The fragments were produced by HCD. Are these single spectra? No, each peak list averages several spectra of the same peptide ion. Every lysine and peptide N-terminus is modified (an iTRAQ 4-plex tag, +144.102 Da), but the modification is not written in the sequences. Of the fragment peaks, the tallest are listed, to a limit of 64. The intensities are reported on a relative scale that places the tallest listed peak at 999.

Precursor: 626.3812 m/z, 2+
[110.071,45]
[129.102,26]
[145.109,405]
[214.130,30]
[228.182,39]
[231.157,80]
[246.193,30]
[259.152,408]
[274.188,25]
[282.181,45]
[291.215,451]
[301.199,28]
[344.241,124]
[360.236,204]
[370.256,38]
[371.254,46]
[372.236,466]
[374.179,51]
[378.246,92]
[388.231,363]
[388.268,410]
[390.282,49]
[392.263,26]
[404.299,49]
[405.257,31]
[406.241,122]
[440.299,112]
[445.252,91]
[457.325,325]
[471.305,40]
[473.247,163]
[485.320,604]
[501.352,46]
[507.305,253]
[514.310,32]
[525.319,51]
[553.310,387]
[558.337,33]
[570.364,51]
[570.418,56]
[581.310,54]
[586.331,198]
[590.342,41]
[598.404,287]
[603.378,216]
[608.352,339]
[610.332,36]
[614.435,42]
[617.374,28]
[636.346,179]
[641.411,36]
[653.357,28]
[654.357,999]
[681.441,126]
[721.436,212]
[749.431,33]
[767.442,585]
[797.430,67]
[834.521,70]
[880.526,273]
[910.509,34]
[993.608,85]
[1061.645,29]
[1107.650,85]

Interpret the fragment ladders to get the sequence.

The neutral mass of the precursor (m/z 626.3812, 2+) is 1250.748 Da.

y series, C-terminal residue first, counted from water plus a proton (19.018):
y1 291.215: +272.197 = K(+144.10)
y2 392.263: +101.048 = T
y4 654.357: +262.094 = a gap that fits D + F, or M + M (order open)
y5 767.442: +113.085 = L/I
y6 880.526: +113.084 = L/I
y7 993.608: +113.082 = L/I
Step from the last y ion to MH+: 258.15 = N with the terminal +144.10

b series read N-terminus first; origin at a proton (1.007):
b1 259.152: +258.145 = N with the terminal +144.10
b2 372.236: +113.084 = L/I
b3 485.320: +113.084 = L/I
b4 598.404: +113.084 = L/I

Reading, N- to C-terminus: NLLL{262.094}TK (unresolved stretches are given as masses). L stands for leucine or isoleucine, which have the same mass.

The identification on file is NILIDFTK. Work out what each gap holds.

DF accounts for the 262.094 gap (calc. 262.095).
The whole peptide comes to 1250.748 Da, against 1250.748 measured.

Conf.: high
Peak labels:
145.109  tag ion
231.157  a1
259.152  b1
274.188  y1-NH3
291.215  y1
344.241  a2
372.236  b2
392.263  y2
457.325  a3
485.320  b3
598.404  b4
617.374  precursor-H2O++
636.346  y4-H2O
654.357  y4
749.431  y5-H2O
767.442  y5
880.526  y6
993.608  y7